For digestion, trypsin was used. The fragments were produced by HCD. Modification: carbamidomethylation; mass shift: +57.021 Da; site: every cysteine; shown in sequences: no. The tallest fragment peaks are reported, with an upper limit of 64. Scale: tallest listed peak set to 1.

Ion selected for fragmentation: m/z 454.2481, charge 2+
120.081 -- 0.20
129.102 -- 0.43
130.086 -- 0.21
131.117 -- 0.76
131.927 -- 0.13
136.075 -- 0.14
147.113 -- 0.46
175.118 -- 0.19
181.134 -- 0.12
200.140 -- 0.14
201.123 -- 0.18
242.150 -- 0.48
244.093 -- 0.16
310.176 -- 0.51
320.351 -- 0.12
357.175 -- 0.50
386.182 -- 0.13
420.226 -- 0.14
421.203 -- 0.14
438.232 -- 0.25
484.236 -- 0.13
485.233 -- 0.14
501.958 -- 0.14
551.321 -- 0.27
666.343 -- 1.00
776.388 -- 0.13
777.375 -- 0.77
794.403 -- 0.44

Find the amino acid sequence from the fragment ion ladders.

The neutral mass of the precursor (m/z 454.2481, 2+) is 906.482 Da.

In the y series, reading runs from the C-terminus and begins at water plus a proton (19.018):
y1 147.113: +128.095 = K
y2 310.176: +163.063 = Y
y3 438.232: +128.056 = Q
y4 551.321: +113.089 = L/I
y5 666.343: +115.022 = D
y6 794.403: +128.060 = Q
Intact peptide (MH+) less the final y ion: 113.09 = L/I

Reading from the N-terminal end, the b series starts at a proton (1.007):
b2 242.150: +241.143 = possibly L/I + Q
b3 357.175: +115.025 = D

The assignment is LQDIQYK, and calculation gives its mass as 906.481 Da. The ladders do not distinguish L from I.

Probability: 99%
Ions assigned:
666.343  y5
777.375  y6-NH3
310.176  y2
357.175  b3
242.150  b2
147.113  y1
794.403  y6
129.102  y1-H2O
551.321  y4
438.232  y3
130.086  y1-NH3
244.093  int(QD)
136.075  immonium Y
420.226  y3-H2O
485.233  int(QDIQ)
421.203  y3-NH3
776.388  y6-H2O